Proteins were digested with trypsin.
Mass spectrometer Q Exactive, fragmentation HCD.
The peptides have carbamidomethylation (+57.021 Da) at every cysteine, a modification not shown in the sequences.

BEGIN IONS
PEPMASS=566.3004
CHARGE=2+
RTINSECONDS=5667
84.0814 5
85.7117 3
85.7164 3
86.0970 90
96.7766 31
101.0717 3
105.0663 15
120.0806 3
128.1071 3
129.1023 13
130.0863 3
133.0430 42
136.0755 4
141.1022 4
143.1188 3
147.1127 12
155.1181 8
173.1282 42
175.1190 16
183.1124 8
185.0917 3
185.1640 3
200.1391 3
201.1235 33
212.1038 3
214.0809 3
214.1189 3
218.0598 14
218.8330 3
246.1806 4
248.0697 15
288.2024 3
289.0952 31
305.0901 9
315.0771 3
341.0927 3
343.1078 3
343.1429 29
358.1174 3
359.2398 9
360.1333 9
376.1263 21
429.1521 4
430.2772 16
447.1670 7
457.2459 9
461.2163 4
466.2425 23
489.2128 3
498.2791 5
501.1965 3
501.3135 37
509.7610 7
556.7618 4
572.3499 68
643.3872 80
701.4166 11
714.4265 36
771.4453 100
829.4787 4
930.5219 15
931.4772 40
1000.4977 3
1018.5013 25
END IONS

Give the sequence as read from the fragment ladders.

The precursor has m/z 566.3004 and charge 2+, which gives a neutral mass of 1130.586 Da.

y-ion ladder, read starting at the C-terminus, from H2O plus a proton (19.018):
y1 175.1190: +156.1012 = R
y2 288.2024: +113.0834 = L/I
y3 359.2398: +71.0374 = A
y4 430.2772: +71.0374 = A
y5 501.3135: +71.0363 = A
y6 572.3499: +71.0364 = A
y7 643.3872: +71.0373 = A
y8 714.4265: +71.0393 = A
y9 771.4453: +57.0188 = G
y10 931.4772: +160.0319 = C(+57.02)
y11 1018.5013: +87.0241 = S
What is left from the last y ion to MH+: 113.09 = L/I

The b series goes from the N-terminus, and its starting value is a proton (1.007):
b2 201.1235: +200.1162 = a gap consistent with L/I + S, or T + V
b ion 489.2128: +288.0893 = a gap consistent with C(+57.02) + Q

The peptide comes out as ISCGAAAAAAIR, calculated mass 1130.587 Da. The ladders do not distinguish L from I.

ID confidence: high
Explained peaks: imm. L/I (86.0970) | imm. C(cam) (133.0430) | a2 (173.1282) | y1 (175.1190) | b2-18 (183.1124) | b2 (201.1235) | internal AAA (214.1189) | internal CG (218.0598) | internal SC (248.0697) | y2 (288.2024) | internal CGA (289.0952) | internal SCG (305.0901) | b3-18 (343.1429) | y3 (359.2398) | internal CGAA (360.1333) | internal SCGA (376.1263) | y4 (430.2772) | a5 (461.2163) | y10^2 (466.2425) | b5 (489.2128) | y5 (501.3135) | y11^2 (509.7610) | y6 (572.3499) | y7 (643.3872) | y8 (714.4265) | y9 (771.4453) | y10 (931.4772) | y11-18 (1000.4977) | y11 (1018.5013)